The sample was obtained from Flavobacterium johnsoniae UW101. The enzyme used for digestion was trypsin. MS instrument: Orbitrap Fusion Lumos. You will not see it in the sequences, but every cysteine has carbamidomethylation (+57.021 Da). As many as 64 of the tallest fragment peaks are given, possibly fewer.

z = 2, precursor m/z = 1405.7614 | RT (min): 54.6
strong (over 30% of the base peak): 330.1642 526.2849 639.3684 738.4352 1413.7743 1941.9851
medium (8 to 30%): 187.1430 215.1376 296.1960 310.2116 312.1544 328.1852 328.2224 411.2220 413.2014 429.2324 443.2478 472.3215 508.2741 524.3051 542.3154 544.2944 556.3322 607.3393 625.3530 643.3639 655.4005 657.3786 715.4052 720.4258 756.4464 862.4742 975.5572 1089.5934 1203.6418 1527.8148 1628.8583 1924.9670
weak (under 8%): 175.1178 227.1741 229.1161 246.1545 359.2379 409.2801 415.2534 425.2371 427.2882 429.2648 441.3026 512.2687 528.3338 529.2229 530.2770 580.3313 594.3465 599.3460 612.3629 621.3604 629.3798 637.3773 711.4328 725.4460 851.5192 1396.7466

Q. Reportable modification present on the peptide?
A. Nope.

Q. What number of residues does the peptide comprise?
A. The peptide is 26 residues long.

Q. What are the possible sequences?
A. TILTDLVLPSETNPLNNLFGGELLAR (0.99)

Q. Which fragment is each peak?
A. 175.1178 -> y1; 187.1430 -> a2; 215.1376 -> b2; 227.1741 -> int IL; 229.1161 -> int DL; 246.1545 -> y2; 310.2116 -> b3-H2O; 312.1544 -> int LTD-H2O; 328.1852 -> int DLV; 328.2224 -> b3; 330.1642 -> int LTD; 359.2379 -> y3; 429.2324 -> int TDLV; 429.2648 -> b4; 443.2478 -> int ILTD; 472.3215 -> y4; 526.2849 -> b5-H2O; 529.2229 -> int PSETN; 544.2944 -> b5; 629.3798 -> a6; 639.3684 -> b6-H2O; 657.3786 -> b6; 715.4052 -> y7; 738.4352 -> b7-H2O; 756.4464 -> b7; 851.5192 -> b8-H2O; 862.4742 -> y8; 975.5572 -> y9; 1089.5934 -> y10; 1203.6418 -> y11; 1396.7466 -> p-H2O^2; 1413.7743 -> y13; 1527.8148 -> y14; 1628.8583 -> y15; 1924.9670 -> y18-NH3; 1941.9851 -> y18

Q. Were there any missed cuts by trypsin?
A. Zero missed sites.

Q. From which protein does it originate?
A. Thioesterase superfamily protein (Fjoh_0987, A5FLA1), residues 11 to 36.